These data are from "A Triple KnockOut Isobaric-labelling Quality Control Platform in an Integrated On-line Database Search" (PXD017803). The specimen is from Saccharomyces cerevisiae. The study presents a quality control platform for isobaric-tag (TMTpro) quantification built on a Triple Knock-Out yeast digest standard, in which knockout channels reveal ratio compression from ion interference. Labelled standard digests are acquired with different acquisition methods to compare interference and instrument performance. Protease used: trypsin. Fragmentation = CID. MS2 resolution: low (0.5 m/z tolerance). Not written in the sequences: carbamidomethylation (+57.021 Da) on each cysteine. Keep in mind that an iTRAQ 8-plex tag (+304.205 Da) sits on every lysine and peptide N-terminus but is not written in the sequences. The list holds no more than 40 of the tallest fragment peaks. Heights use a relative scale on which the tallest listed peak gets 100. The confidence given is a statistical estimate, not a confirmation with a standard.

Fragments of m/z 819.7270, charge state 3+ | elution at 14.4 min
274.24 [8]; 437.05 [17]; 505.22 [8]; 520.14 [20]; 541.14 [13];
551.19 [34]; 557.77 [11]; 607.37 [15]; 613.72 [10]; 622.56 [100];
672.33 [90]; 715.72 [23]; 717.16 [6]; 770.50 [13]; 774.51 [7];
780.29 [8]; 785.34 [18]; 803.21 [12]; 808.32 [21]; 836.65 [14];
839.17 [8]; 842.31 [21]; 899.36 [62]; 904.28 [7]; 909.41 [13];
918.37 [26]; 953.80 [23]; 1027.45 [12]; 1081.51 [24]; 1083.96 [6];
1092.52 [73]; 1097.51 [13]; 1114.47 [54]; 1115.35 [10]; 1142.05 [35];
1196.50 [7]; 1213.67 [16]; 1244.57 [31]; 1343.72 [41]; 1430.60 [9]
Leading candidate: SQPYEDGYVSQGGYANYVR
Posterior probability: 0.99
Other possibilities: n/a
Chemical formula: C102[13C]7H157N28[15N]O36; Calculated monoisotopic mass: 2456.1551 Da; Bond coverage: 16 of 18; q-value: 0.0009; Taxon: Saccharomyces cerevisiae; Order not shown by the fragments: S1-Q2, P3-Y4
Ion assignments: 274.24 = y2 | 437.05 = y3 | 520.14 = b2 | 551.19 = y4 | 557.77 = y10²⁺ | 607.37 = y11²⁺ | 622.56 = y5 | 672.33 = b9²⁺ | 715.72 = b10²⁺ | 717.16 = y13²⁺ | 774.51 = y14²⁺ | 780.29 = b4 | 785.34 = y6 | 808.32 = b12²⁺ | 836.65 = b13²⁺ | 839.17 = y15²⁺ | 842.31 = y7 | 899.36 = y8 | 909.41 = b5 | 918.37 = b14²⁺ | 953.80 = b15²⁺ | 1027.45 = y9 | 1081.51 = b7 | 1092.52 = b17²⁺ | 1097.51 = y10-NH3 | 1114.47 = y10 | 1115.35 = y10+i | 1142.05 = b18²⁺ | 1196.50 = y11-NH3 | 1213.67 = y11 | 1244.57 = b8 | 1343.72 = b9 | 1430.60 = b10